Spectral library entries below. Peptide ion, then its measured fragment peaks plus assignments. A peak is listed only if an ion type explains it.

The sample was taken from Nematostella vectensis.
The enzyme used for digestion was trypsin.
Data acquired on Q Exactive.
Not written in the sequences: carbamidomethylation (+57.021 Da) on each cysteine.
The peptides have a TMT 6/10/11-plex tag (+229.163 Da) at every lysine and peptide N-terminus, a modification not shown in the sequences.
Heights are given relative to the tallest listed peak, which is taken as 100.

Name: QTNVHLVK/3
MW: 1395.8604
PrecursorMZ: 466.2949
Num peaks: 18
110.071 100 Imm-H
223.154 5 int HL-28
230.169 21 cleaved tag
251.149 5 int HL
358.227 5 b1
376.274 23 y1
459.275 5 b2
475.342 36 y2
545.323 3 a3
555.307 4 b3-18
573.317 36 b3
588.426 27 y3
644.391 14 a4
672.385 37 b4
725.484 9 y4
781.449 9 a5
809.444 13 b5
922.527 2 b6
Probability correct: 0.99

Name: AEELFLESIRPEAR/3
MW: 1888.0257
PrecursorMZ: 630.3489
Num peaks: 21
102.055 33 Imm-E
112.087 19 Imm-R-17
120.081 79 Imm-F
158.092 12 y1-17
175.118 58 y1
230.169 50 cleaved tag
246.155 100 y2
301.206 12 b1
430.247 16 b2
472.251 41 y4
559.291 44 b3
672.373 51 b4
730.392 11 y12^2
811.442 22 y7-17
819.443 46 b5
828.467 36 y7
940.481 21 y8-17
1053.556 12 y9-17
1417.776 13 b10
1615.883 23 a12
1643.876 48 b12
Probability correct: 0.99

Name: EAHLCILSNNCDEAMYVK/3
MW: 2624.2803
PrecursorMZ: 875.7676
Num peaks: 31
110.071 7 Imm-H
133.043 11 Imm-C(cam)
136.075 9 Imm-Y
230.169 28 cleaved tag
246.127 6 int LC-28
274.121 7 int LC
359.211 8 b1
376.275 59 y1
430.249 9 b2
475.343 38 y2
539.312 6 a3
567.307 53 b3
638.405 50 y3
652.395 6 a4
680.391 38 b4
769.445 30 y4
812.426 34 a5
840.420 100 b5
840.482 17 y5
925.510 25 a6
953.505 48 b6
969.524 11 y6
1066.589 27 b7
1084.549 11 y7
1153.620 5 b8
1244.579 6 y8
1381.700 7 b10
1639.733 6 b12-17
1656.759 7 b12
1768.776 6 b13-17
1785.805 9 b13
Probability correct: 0.99